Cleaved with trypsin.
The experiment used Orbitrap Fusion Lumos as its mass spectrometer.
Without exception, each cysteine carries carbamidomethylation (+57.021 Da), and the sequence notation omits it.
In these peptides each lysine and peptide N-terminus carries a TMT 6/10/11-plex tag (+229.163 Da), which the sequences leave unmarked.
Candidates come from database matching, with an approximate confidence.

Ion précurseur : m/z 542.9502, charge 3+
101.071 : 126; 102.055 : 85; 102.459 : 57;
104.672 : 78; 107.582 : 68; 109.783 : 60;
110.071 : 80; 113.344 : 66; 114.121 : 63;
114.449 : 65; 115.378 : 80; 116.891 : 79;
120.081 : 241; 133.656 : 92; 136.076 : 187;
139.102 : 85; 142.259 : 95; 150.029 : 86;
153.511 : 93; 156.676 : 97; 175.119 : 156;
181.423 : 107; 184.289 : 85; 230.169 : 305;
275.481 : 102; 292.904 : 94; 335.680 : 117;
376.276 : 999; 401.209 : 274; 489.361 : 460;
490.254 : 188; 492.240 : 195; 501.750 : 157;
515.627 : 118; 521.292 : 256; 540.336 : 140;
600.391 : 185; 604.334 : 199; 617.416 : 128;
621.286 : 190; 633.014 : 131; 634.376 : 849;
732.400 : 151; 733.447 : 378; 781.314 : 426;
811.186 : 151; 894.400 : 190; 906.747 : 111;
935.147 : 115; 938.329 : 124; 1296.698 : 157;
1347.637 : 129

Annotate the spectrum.
  175.119 y1 +R
  492.240 y4 +TSE
  621.286 y5 +E
  781.314 y6 +C
  894.400 y7 +I
  521.292 b3 +YGA
  634.376 b4 +L
  733.447 b5 +V
  102.055 imm E
  136.076 imm Y
  230.169 tag ion

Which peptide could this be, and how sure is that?
YGALVICETSER (99%)

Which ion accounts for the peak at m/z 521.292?
m/z 521.292 is assigned as b3, that is, the first 3 residues (YGA), charge 1+.

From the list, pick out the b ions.
b3, b4 and b5.

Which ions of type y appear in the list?
y1, y4, y5, y6 and y7.